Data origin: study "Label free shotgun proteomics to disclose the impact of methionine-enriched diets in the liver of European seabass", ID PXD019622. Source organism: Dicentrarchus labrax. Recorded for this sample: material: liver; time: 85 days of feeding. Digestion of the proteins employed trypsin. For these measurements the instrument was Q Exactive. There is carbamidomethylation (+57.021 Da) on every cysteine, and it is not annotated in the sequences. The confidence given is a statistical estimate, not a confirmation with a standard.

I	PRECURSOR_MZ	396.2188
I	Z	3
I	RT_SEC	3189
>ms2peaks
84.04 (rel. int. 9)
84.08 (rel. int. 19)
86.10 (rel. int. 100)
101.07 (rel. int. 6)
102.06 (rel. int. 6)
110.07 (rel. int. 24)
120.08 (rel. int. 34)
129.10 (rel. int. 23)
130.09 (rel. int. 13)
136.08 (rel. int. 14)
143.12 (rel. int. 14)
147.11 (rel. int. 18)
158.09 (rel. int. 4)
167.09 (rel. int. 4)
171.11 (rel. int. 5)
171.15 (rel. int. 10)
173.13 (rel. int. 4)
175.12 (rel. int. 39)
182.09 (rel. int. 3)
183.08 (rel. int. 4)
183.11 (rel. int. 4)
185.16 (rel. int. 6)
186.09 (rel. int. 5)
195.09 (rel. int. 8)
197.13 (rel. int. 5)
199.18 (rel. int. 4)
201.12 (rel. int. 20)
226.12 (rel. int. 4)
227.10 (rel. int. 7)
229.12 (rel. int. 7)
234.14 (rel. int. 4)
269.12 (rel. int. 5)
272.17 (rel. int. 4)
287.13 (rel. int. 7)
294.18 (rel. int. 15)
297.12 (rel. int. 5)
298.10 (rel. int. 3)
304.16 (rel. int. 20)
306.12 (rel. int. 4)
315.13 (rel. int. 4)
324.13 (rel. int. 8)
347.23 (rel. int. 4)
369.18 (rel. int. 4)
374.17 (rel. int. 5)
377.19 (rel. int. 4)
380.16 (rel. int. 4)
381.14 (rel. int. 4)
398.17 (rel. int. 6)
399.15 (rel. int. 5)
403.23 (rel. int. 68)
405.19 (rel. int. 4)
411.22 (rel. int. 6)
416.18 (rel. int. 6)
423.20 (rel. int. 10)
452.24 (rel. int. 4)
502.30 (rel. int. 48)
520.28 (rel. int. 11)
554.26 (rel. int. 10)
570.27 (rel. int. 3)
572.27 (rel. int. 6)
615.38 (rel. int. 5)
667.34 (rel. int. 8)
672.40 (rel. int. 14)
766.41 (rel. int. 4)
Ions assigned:
175.12: y1
304.16: y2
403.23: y3
502.30: y4
615.38: y5
672.40: y6
315.13: b3
416.18: b4
572.27: b6
158.09: y1-NH3
182.09: b2-H2O
183.08: b2-NH3
297.12: b3-H2O
298.10: b3-NH3
398.17: b4-H2O
399.15: b4-NH3
554.26: b6-H2O
667.34: b7-H2O
766.41: b8-H2O
101.07: a1
287.13: a3
143.12: internal GL-CO
171.11: internal GL
173.13: internal TV-CO
183.11: internal TV-H2O
201.12: internal TV
229.12: internal VE
84.04: immonium E-H2O
86.10: immonium L/I
102.06: immonium E
Putative peptide: QADTVGLVVER
How sure: very strong, 99%
Molecular formula: C50H87N15O18
Calculated mass: 1185.6354 Da
Precursor error: -0.7 ppm
Bonds covered: 8 of 10
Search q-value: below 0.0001
Protein match: 3-hydroxyanthranilate 3,4-dioxygenase (HAAO, A0A8C4GEC1)
Protein's organism: Dicentrarchus labrax
Residues the ladder does not order: Q1-D3